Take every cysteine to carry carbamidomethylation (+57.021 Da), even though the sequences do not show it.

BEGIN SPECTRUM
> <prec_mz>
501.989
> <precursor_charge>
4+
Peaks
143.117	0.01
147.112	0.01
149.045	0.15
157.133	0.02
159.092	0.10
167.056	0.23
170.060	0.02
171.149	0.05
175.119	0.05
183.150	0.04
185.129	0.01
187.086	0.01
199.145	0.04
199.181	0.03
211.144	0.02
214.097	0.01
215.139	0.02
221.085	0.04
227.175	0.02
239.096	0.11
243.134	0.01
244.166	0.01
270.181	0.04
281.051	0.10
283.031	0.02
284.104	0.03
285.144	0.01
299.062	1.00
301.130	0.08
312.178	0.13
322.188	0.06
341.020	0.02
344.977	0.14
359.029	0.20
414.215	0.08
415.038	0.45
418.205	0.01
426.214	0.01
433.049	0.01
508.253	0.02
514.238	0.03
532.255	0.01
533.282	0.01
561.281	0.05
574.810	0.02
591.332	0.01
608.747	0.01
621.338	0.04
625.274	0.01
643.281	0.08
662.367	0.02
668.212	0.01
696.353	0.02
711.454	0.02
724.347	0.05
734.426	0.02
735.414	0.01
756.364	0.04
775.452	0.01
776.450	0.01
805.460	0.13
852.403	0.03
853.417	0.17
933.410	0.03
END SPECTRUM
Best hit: YHLFYQWNPLESDHR
How sure: very high, 99%
Formula: C94H125N25O25
Taxon: Enterobacter cloacae
Precursor neutral mass: 2003.927 Da
Residues the ladder does not order: Y1-H2, W7-N8, S12-D13
Fragment assignments: 853.417 [y7], 312.178 [y2], 159.092 [immonium W], 414.215 [b3], 643.281 [y5], 301.130 [b2], 561.281 [b4], 175.119 [y1], 724.347 [b5], 756.364 [y6], 514.238 [y4], 852.403 [b6], 696.353 [a5], 285.144 [y7^3], 418.205 [y7-18^2], 625.274 [y5-18]

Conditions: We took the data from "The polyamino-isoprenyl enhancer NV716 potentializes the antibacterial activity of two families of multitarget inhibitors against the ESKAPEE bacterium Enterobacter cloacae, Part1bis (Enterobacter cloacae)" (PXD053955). organism=Enterobacter cloacae. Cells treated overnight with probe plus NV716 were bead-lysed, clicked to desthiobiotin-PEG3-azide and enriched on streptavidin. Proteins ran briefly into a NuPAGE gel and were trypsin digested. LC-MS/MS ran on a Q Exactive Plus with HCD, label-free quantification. Recorded for this sample: strain: ATCC 23355; material: cell lysate; extract: streptavidin enrichment of click-labelled proteins. The enzyme used for digestion was trypsin. Spectra from Q Exactive Plus. Where isotope peaks gave a fragment's charge, it was converted to its singly charged m/z.